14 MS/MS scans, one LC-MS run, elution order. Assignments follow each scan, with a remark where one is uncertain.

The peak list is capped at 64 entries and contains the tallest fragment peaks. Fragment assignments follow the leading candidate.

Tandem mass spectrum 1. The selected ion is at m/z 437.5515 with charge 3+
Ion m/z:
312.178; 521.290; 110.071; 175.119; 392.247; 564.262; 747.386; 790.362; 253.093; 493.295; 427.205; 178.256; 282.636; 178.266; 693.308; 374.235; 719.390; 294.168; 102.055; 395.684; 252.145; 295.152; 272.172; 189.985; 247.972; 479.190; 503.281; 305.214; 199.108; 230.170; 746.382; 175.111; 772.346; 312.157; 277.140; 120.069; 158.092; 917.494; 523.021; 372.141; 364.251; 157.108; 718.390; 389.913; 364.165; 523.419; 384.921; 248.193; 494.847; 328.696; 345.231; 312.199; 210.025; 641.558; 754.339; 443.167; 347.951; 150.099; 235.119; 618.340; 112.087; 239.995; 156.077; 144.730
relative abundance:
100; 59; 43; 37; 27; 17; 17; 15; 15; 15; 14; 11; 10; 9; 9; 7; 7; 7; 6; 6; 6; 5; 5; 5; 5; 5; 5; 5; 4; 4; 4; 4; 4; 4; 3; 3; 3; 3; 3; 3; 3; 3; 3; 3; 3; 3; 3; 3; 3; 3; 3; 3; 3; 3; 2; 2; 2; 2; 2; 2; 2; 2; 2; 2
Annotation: 175.119 (y1), 312.178 (y2), 427.205 (y3), 564.262 (y4), 282.636 (y4(2+)), 693.308 (y5), 790.362 (y6), 395.684 (y6(2+)), 392.247 (b1), 521.290 (b2), 618.340 (b3), 747.386 (b4), 157.108 (y1-H2O), 158.092 (y1-NH3), 294.168 (y2-H2O), 295.152 (y2-NH3), 772.346 (y6-H2O), 503.281 (b2-H2O), 364.251 (a1), 493.295 (a2), 719.390 (a4), 253.093 (int(HD)), 364.165 (int(PEH)), 479.190 (int(PEHD)), 102.055 (imm E), 110.071 (imm H), 112.087 (imm R-NH3), 305.214 (cleaved tag)
Plausible peptides:
1. [TMTpro]-SEPEHDHR [high, 99%]
Bonds covered: 7 of 7
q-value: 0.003
Species: Mus musculus

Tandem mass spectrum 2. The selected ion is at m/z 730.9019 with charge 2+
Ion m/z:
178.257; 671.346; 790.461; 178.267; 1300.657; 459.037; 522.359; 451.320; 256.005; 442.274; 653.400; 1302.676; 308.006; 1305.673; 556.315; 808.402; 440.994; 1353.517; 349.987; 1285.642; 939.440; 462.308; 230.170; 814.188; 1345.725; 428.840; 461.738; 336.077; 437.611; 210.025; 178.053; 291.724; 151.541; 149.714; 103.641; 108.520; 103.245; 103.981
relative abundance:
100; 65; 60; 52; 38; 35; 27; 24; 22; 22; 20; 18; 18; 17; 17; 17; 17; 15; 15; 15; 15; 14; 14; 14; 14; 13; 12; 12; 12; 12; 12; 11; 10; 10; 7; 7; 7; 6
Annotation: 451.320 (y1), 522.359 (y2), 653.400 (y3), 790.461 (y4), 442.274 (b1), 556.315 (b2), 671.346 (b3), 808.402 (b4), 939.440 (b5)
Plausible peptides:
1. [TMTpro]-HNN[Deamidated]HMAK[TMTpro] [high, 99%]
Bonds covered: 6 of 6
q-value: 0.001

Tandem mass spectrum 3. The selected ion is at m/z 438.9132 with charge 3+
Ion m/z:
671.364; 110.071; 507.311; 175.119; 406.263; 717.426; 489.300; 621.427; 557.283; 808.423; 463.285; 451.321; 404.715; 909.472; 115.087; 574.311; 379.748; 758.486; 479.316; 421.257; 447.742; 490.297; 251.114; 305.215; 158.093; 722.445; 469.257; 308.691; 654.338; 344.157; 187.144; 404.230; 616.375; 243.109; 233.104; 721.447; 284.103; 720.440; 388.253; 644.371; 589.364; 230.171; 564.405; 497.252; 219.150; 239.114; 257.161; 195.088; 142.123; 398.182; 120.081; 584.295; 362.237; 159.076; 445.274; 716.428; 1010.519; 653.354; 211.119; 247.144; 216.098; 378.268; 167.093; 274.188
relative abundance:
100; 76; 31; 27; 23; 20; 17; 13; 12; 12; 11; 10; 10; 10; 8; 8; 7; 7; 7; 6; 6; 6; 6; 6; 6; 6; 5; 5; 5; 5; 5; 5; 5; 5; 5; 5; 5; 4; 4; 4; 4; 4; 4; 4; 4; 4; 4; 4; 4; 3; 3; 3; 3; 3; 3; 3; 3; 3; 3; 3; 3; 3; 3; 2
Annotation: 175.119 (y1), 274.188 (y2), 421.257 (y3), 574.311 (y4), 671.364 (y5), 808.423 (y6), 404.715 (y6(2+)), 909.472 (y7), 406.263 (b1), 507.311 (b2), 644.371 (b3), 447.742 (b5(2+)), 158.093 (y1-NH3), 257.161 (y2-NH3), 404.230 (y3-NH3), 557.283 (y4-NH3), 654.338 (y5-NH3), 489.300 (b2-H2O), 378.268 (a1), 479.316 (a2), 616.375 (a3), 211.119 (int(TH-CO)), 219.150 (int(FV-CO)), 239.114 (int(TH)), 247.144 (int(FV)), 251.114 (int(PH[Oxidation])), 398.182 (int(PH[Oxidation]F)), 497.252 (int(PH[Oxidation]FV)), 110.071 (imm H), 120.081 (imm F), 305.215 (cleaved tag)
Plausible peptides:
1. [TMTpro]-TTHPH[Oxidation]FVR [medium, 75%]

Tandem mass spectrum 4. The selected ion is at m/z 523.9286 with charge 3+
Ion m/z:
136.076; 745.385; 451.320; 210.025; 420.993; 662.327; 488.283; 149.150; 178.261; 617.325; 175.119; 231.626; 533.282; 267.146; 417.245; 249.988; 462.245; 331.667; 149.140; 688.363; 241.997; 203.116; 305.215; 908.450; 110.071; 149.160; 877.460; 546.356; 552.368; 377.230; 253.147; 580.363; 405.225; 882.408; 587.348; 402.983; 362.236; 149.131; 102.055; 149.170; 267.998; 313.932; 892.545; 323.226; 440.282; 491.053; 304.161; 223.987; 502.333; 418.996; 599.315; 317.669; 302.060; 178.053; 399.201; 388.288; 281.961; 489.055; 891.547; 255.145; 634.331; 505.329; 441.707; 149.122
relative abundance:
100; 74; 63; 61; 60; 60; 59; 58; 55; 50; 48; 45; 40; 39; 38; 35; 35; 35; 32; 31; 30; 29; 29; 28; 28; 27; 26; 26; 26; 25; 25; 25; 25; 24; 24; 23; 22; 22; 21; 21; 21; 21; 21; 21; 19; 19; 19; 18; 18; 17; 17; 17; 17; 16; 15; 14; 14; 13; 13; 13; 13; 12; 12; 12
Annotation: no assignments
Plausible peptides: none found

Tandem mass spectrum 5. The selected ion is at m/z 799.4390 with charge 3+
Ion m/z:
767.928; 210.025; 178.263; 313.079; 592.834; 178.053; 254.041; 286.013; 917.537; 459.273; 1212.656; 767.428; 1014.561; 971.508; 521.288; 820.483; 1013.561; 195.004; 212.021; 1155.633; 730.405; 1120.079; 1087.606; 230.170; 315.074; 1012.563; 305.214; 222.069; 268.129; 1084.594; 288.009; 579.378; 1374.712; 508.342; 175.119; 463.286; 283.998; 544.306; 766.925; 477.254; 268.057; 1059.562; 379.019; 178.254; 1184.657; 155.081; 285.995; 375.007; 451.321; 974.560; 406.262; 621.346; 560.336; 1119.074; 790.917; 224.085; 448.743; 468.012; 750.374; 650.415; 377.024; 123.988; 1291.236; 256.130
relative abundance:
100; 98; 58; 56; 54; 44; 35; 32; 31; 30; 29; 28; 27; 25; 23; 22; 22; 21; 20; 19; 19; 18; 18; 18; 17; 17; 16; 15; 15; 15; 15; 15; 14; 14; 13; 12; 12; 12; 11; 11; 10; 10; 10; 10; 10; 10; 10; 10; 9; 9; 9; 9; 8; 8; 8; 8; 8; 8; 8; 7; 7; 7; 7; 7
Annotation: 451.321 (y1), 508.342 (y2), 579.378 (y3), 650.415 (y4), 820.483 (y6), 917.537 (y7), 459.273 (y7(2+)), 974.560 (y8), 1087.606 (y9), 544.306 (y9(2+)), 1184.657 (y10), 592.834 (y10(2+)), 621.346 (y11(2+)), 406.262 (b1), 463.286 (b2), 560.336 (b3), 730.405 (b5), 971.508 (b8), 1084.594 (b9), 1155.633 (b10), 1212.656 (b11), 268.129 (int(GPP[Oxidation])), 305.214 (cleaved tag)
Plausible peptides:
1. [TMTpro]-TGPP[Oxidation]GPSGIAGPP[Oxidation]GPP[Oxidation]GAAGK[TMTpro] [medium, 70%]

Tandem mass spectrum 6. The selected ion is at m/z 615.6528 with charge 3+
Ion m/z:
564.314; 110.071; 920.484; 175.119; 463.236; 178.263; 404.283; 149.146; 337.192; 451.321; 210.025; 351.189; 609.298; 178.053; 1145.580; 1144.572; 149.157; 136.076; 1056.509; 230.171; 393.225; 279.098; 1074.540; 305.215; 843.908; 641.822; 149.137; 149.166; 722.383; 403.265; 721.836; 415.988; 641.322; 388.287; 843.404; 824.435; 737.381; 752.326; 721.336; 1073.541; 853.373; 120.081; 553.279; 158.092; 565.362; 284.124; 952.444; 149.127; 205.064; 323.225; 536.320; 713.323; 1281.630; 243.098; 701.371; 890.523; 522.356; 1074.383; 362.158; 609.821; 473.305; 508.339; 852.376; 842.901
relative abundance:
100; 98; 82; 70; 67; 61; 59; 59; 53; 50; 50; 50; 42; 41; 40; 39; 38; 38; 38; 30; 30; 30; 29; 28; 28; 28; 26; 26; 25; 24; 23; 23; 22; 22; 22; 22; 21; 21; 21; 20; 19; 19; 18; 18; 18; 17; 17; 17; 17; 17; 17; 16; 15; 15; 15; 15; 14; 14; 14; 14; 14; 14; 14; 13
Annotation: 175.119 (y1), 393.225 (y3), 609.298 (y5), 722.383 (y6), 920.484 (y8), 1073.541 (y9), 1144.572 (y10), 1281.630 (y11), 641.322 (y11(2+)), 721.336 (y12(2+)), 404.283 (b1), 564.314 (b2), 701.371 (b3), 351.189 (b3(2+)), 463.236 (b5(2+)), 158.092 (y1-NH3), 1056.509 (y9-NH3), 553.279 (b7-H2O(2+)), 609.821 (b8-H2O(2+)), 536.320 (a2), 362.158 (int(HAH[Oxidation])), 110.071 (imm H), 120.081 (imm F), 305.215 (cleaved tag), 641.822 (y11(2+) 13C), 721.836 (y12(2+) 13C), 1145.580 (y10 13C)
Plausible peptides:
1. [TMTpro]-VC[Carbamidomethyl]HAH[Oxidation]PTLSEAFR [fairly high, 90%]
Bonds covered: 9 of 12
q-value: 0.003
Species: Mus musculus

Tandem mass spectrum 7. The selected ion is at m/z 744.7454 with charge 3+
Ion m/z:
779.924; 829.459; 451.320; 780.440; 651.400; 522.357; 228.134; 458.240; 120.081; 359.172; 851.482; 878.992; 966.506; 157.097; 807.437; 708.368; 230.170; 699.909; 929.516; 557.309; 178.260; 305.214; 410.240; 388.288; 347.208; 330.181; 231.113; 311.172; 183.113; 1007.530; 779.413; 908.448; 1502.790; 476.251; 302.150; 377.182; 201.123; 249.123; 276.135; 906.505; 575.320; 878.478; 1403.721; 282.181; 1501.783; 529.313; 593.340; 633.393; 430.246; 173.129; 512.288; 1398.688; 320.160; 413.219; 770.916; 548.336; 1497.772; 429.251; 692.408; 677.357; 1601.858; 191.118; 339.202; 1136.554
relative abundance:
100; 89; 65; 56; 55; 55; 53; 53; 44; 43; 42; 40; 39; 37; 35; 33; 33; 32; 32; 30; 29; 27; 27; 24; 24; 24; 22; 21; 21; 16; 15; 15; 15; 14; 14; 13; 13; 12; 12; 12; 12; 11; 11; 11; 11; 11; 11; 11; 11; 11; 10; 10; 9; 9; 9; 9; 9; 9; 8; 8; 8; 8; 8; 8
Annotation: 451.320 (y1), 522.357 (y2), 651.400 (y3), 780.440 (y4), 851.482 (y5), 966.506 (y6), 699.909 (y7(2+)), 779.924 (y8(2+)), 829.459 (y9(2+)), 878.992 (y10(2+)), 929.516 (y11(2+)), 157.097 (b2), 228.134 (b3), 476.251 (b5), 575.320 (b6), 633.393 (y3-H2O), 770.916 (y8-H2O(2+)), 458.240 (b5-H2O), 557.309 (b6-H2O), 173.129 (int(TV-CO)), 183.113 (int(TV-H2O)), 201.123 (int(TV)), 231.113 (int(FT-H2O)), 249.123 (int(FT)), 276.135 (int(GAF)), 302.150 (int(AFT-H2O)), 320.160 (int(AFT)), 377.182 (int(GAFT)), 548.336 (int(K[TMTpro]D)), 593.340 (int(C[Carbamidomethyl]K[TMTpro])), 692.408 (int(VC[Carbamidomethyl]K[TMTpro])), 708.368 (int(C[Carbamidomethyl]K[TMTpro]D)), 807.437 (int(VC[Carbamidomethyl]K[TMTpro]D)), 120.081 (imm F), 305.214 (cleaved tag)
Plausible peptides:
1. VGAFTVVC[Carbamidomethyl]K[TMTpro]DAEEAK[TMTpro] [high, 99%]
Bonds covered: 13 of 14
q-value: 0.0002
Species: Mus musculus

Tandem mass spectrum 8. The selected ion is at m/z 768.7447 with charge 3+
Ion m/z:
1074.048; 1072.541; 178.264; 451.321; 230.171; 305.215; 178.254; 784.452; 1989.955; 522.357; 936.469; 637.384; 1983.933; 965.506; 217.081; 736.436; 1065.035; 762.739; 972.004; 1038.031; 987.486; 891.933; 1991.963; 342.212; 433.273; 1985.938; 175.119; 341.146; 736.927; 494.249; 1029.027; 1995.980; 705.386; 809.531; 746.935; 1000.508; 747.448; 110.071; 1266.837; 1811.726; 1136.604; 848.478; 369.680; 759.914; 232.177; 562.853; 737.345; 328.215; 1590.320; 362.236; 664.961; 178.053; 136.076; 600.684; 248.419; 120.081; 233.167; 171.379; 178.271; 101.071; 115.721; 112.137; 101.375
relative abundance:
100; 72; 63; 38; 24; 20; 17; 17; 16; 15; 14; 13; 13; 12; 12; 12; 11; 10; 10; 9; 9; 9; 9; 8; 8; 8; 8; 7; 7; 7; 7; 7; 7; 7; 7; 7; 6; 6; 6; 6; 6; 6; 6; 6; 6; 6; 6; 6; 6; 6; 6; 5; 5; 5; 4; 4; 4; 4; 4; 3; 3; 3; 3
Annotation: 451.321 (y1), 522.357 (y2), 987.486 (y6), 494.249 (y6(2+)), 936.469 (y16(2+)), 972.004 (y17(2+)), 362.236 (b1), 433.273 (b2), 705.386 (b6), 762.739 (prec-H2O(3+)), 305.215 (cleaved tag)
Plausible peptides:
1. [TMTpro]-GAGTGGLGLTVEGPC[Carbamidomethyl]EAK[TMTpro] and a sodium ion in place of a proton (+21.982 Da), position not fixed by the fragments [low, 40%]

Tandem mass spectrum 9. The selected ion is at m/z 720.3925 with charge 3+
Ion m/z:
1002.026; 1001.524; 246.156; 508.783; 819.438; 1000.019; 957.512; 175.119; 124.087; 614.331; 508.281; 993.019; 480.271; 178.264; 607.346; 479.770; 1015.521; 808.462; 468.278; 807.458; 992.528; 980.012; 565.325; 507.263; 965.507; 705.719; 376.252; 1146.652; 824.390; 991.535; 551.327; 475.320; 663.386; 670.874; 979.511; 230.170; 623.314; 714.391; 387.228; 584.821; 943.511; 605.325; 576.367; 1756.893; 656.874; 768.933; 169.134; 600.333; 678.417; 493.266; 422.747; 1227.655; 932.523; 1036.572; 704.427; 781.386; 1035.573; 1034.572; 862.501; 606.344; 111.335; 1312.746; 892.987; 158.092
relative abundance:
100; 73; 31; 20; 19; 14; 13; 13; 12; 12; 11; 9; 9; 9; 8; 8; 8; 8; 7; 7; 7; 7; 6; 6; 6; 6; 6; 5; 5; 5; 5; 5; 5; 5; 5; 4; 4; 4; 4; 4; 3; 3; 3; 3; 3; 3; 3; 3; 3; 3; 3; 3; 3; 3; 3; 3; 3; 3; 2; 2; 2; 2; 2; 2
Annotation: 175.119 (y1), 246.156 (y2), 623.314 (y5), 819.438 (y7), 932.523 (y8), 1146.652 (y10), 376.252 (b1), 475.320 (b2), 576.367 (b3), 704.427 (b4), 862.501 (b6), 1227.655 (b9), 158.092 (y1-NH3), 508.281 (y9-H2O(2+)), 714.391 (prec-H2O(3+))
Plausible peptides:
1. [TMTpro]-AVTQSAEITIPVTFEAR and a sodium ion in place of a proton (+21.982 Da), position not fixed by the fragments [fairly high, 90%]
Species: Mus musculus

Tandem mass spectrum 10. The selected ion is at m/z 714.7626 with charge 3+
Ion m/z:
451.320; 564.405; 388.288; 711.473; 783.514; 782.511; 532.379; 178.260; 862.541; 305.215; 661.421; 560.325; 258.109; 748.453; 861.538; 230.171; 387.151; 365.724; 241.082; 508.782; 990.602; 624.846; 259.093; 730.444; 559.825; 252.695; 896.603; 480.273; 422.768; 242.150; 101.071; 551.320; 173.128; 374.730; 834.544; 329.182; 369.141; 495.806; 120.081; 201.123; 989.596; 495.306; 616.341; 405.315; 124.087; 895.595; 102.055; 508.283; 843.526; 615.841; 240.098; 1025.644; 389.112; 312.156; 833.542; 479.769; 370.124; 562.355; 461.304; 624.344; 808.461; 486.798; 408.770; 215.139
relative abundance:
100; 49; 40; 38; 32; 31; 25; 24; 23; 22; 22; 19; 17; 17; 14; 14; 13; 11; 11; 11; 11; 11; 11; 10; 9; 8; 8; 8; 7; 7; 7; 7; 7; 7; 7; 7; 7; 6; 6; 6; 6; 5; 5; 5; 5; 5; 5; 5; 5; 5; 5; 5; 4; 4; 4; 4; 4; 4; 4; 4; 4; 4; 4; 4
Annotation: 451.320 (y1), 564.405 (y2), 711.473 (y3), 782.511 (y4), 895.595 (y5), 532.379 (b2), 661.421 (b3), 748.453 (b4), 374.730 (b4(2+)), 861.538 (b5), 989.596 (b6), 495.306 (b6(2+)), 559.825 (b7(2+)), 624.344 (b8(2+)), 730.444 (b4-H2O), 365.724 (b4-H2O(2+)), 843.526 (b5-H2O), 405.315 (a1), 833.542 (a5), 173.128 (int(SL-CO)), 201.123 (int(SL)), 240.098 (int(QE-H2O)), 241.082 (int(EE-H2O)), 242.150 (int(LQ)), 258.109 (int(QE)), 259.093 (int(EE)), 329.182 (int(SLQ)), 369.141 (int(QEE-H2O)), 387.151 (int(QEE)), 101.071 (imm Q), 102.055 (imm E), 120.081 (imm F), 305.215 (cleaved tag), 495.806 (b6(2+) 13C)
Plausible peptides:
1. K[TMTpro]VESLQEEIAFLK[TMTpro] [fairly high, 95%]
2. [TMTpro]-KVESLQEEIAFLK[TMTpro] [very low, 5%]
Localization is not certain.
Bonds covered: 11 of 12
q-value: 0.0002
Species: Mus musculus

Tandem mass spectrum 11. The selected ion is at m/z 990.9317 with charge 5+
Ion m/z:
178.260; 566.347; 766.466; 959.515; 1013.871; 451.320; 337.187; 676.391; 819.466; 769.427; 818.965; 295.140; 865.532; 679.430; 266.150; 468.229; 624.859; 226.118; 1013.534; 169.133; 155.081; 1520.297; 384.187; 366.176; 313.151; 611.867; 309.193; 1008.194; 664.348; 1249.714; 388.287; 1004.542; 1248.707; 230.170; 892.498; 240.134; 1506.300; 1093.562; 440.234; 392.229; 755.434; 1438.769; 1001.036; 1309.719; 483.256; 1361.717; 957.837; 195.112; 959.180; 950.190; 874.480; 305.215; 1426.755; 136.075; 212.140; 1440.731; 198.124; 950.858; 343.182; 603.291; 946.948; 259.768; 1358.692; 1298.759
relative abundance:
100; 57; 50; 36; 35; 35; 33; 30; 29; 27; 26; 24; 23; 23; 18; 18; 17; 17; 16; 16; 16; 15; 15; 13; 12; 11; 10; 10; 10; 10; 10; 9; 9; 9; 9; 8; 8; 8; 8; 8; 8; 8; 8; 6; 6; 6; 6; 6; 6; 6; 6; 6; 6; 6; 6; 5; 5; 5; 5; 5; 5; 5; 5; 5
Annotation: 451.320 (y1), 566.347 (y2), 679.430 (y3), 766.466 (y4), 865.532 (y5), 1248.707 (y10), 624.859 (y10(2+)), 611.867 (b5(2+)), 676.391 (b6(2+)), 769.427 (b7(2+)), 818.965 (b8(2+)), 892.498 (b9(2+)), 1093.562 (b13(2+)), 1309.719 (b14(2+)), 1438.769 (b16(2+)), 959.515 (b16(3+)), 1520.297 (b17(2+)), 1013.871 (b17(3+)), 155.081 (int(PG)), 195.112 (int(PP)), 226.118 (int(PGA)), 240.134 (int(PAA)), 266.150 (int(PPA)), 313.151 (int(PGAS)), 337.187 (int(PPAA)), 384.187 (int(PGASA)), 468.229 (int(PPAAM)), 483.256 (int(PGASAV)), 136.075 (imm Y), 305.215 (cleaved tag), 819.466 (b8(2+) 13C), 1249.714 (y10 13C)
Plausible peptides:
1. [TMTpro]-EK[TMTpro]EVQEWVFSEGEK[TMTpro]Q[Deamidated]EYPPAAMPVPGASAVSLDK[TMTpro] [medium, 80%]
2. [TMTpro]-EK[TMTpro]EVQEWVFSEGEK[TMTpro]QEYPPAAMPVPGASAVSLDK[TMTpro] with an M+1 precursor [very low, 10%]
Deamidation and a 13C precursor both add about 1 Da.
Species: Mus musculus

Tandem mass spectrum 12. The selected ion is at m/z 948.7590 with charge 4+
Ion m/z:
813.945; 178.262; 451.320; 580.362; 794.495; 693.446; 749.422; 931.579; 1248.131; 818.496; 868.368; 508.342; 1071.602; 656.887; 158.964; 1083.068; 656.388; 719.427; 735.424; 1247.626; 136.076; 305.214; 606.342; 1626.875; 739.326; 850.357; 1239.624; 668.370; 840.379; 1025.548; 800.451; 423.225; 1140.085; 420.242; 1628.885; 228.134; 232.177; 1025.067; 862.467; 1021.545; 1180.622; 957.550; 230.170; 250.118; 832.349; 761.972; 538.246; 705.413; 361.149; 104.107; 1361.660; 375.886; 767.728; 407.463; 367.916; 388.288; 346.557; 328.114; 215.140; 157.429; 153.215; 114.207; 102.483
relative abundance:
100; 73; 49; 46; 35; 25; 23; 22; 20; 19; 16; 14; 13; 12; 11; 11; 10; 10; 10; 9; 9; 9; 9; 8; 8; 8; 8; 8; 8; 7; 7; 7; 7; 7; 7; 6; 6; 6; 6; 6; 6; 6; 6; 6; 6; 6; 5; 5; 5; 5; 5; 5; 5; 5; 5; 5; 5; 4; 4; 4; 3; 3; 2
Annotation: 451.320 (y1), 580.362 (y2), 693.446 (y3), 794.495 (y4), 957.550 (y5), 1071.602 (y6), 1083.068 (y17(2+)), 420.242 (b1), 606.342 (b3), 719.427 (b4), 656.388 (b6(2+)), 749.422 (b7(2+)), 1626.875 (b8), 813.945 (b8(2+)), 862.467 (b9(2+)), 1247.626 (b17(2+)), 215.140 (int(TL)), 228.134 (int(IN)), 423.225 (int(PPLD)), 136.076 (imm Y), 305.214 (cleaved tag), 656.887 (b6(2+) 13C), 1248.131 (b17(2+) 13C)
Plausible peptides:
1. [TMTpro]-DSVLC[Carbamidomethyl]K[TMTpro]WEPPLDDGGSEIINYTLEK[TMTpro] with an M+1 precursor [high, 99%]
Bonds covered: 14 of 24
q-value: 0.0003
Species: Mus musculus

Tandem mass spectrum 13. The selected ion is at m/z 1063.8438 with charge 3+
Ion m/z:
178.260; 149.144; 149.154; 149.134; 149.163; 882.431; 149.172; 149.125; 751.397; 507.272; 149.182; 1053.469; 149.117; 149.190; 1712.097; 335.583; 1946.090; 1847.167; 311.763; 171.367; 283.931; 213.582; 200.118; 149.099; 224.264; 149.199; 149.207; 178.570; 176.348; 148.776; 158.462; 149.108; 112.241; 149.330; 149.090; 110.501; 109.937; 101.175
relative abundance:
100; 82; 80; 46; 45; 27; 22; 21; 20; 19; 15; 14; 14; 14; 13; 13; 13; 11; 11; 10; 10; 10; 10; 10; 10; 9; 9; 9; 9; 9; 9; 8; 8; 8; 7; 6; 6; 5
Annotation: 1053.469 (y9), 507.272 (b2), 751.397 (b4), 882.431 (b5)
Plausible peptides:
1. [TMTpro]-SDPFMPPSASEPLSTTWNELNYMGGR with an M+1 precursor [low, 60%]

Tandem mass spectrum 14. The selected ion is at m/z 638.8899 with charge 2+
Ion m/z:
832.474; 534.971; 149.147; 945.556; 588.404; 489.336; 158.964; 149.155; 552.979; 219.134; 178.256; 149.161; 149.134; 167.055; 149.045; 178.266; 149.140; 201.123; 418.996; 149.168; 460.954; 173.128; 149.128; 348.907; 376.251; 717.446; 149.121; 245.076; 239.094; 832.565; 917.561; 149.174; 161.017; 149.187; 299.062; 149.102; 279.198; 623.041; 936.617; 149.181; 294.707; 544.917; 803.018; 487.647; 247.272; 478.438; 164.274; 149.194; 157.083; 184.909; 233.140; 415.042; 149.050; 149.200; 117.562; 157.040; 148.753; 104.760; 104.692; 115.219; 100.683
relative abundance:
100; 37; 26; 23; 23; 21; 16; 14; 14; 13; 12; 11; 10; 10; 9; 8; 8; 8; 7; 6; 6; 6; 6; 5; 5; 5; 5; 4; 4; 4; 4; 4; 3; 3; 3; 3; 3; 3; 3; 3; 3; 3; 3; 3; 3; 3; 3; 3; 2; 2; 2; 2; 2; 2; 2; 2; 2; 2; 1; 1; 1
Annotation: 219.134 (y2), 376.251 (b1), 489.336 (b2), 588.404 (b3), 717.446 (b4), 832.474 (b5), 945.556 (b6), 201.123 (y2-H2O), 917.561 (a6)
Plausible peptides:
1. [TMTpro]-ALVEDIISL [high, 99%]
Bonds covered: 7 of 8
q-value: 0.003
Species: Mus musculus

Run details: organism=Mus musculus. Heart tissue was minced, homogenized and lysed in 9 M urea, 50 mM Tris pH 8 with phosphatase and protease inhibitors. LC-MS/MS was run on an Orbitrap Fusion Lumos. Recorded for this sample: material: heart. The digesting enzyme was trypsin. Peptides were fragmented with HCD and the spectra were recorded on Orbitrap Fusion Lumos.